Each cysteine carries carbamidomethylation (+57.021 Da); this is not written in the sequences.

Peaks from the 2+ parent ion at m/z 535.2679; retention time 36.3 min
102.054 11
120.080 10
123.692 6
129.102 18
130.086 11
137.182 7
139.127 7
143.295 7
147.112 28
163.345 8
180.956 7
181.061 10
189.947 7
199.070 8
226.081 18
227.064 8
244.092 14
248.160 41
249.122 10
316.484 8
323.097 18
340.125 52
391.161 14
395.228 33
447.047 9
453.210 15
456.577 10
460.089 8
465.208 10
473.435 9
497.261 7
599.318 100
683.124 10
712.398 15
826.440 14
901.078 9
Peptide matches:
1. ENNLGFFTK [99%]
Mods: none
Elemental formula: C49H72N12O15
Precursor mass error: -2.6 ppm
Intensity explained: 69%
Backbone bonds with an ion: 6 of 8
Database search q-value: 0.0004
Protein: Scramblase family protein (Fjoh_5036, A5F9T2)
Position in protein: 41-49
Protein's organism: Flavobacterium johnsoniae
Residues the ladder does not order: E1-N2, G5-F6
Matched peaks: 599.318 y5, 340.125 b3-H2O, 248.160 y2, 395.228 y3, 147.112 y1, 129.102 y1-H2O, 226.081 b2-H2O, 712.398 y6, 453.210 b4-H2O, 244.092 b2, 826.440 y7, 102.054 a1, 130.086 y1-NH3, 120.080 imm. F, 249.122 internal FT, 227.064 b2-NH3

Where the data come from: The biological source of the sample is Flavobacterium johnsoniae UW101. Sample details: strain: UW101; extract: SDS-PAGE gel bands, trypsin digest. For digestion, trypsin was used. The mass spectrometer was Orbitrap Fusion Lumos.